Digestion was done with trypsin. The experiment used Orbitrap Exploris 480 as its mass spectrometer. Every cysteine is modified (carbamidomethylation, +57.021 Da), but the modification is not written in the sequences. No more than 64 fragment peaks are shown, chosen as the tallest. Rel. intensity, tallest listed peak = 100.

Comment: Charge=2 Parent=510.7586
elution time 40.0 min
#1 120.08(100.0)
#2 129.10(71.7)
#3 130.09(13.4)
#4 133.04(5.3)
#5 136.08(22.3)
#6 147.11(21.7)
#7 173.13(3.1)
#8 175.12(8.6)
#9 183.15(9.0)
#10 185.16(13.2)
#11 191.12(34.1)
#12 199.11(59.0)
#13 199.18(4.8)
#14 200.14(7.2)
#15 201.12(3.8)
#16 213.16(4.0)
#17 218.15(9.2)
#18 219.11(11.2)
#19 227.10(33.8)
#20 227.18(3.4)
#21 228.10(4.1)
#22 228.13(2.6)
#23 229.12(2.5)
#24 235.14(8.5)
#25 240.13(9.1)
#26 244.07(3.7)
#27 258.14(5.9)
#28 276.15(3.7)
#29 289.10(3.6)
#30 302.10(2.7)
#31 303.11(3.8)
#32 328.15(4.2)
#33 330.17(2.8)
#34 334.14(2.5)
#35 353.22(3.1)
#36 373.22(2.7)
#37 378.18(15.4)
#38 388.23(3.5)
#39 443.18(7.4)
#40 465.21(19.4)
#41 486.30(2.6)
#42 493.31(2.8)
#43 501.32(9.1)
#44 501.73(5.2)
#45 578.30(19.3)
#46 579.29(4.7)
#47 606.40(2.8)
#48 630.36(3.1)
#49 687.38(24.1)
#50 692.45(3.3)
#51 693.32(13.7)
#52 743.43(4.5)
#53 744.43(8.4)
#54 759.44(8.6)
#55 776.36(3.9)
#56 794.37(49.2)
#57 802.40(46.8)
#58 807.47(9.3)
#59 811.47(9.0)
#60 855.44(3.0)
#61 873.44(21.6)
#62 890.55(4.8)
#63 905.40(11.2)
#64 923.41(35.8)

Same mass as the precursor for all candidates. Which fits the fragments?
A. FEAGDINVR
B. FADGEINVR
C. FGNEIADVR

Answer: B

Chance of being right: 99%
Assigned peaks: 175.12 (y_1+ +R), 388.23 (y_3+ +NV), 501.32 (y_4+ +I), 630.36 (y_5+ +E), 687.38 (y_6+ +G), 802.40 (y_7+ +D), 873.44 (y_8+ +A), 219.11 (b_2+ +FA), 334.14 (b_3+ +D), 855.44 (y_8-H2O+), 191.12 (a_2+), 302.10 (internal DGE), 120.08 (imm F)
Another precursor seems to contribute: MGNLIAFKK [z=2] - 147.11 (y_1+), 303.11 (b_3+), 493.31 (y_4+), 606.40 (y_5+), 890.55 (y_8+)